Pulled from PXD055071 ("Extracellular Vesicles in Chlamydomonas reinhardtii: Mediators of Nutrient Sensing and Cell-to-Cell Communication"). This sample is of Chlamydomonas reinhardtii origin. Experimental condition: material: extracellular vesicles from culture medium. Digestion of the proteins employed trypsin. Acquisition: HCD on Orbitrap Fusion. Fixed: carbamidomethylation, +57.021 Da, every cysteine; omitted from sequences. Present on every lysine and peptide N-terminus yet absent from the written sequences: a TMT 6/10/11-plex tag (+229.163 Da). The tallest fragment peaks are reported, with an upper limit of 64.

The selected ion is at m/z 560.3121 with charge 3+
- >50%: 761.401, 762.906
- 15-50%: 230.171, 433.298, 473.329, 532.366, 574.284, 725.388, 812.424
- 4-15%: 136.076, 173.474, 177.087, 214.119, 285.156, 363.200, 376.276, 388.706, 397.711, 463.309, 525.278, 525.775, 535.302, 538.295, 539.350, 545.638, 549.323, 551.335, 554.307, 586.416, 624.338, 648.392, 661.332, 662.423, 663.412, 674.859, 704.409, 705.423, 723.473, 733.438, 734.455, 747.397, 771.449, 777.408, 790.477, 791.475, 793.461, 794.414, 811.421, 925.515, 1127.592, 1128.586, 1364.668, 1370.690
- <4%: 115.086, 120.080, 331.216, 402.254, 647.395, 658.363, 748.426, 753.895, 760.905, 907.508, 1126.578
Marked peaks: nothing assigned
Suggested sequence: no confident match
Neutral mass: 1677.914 Da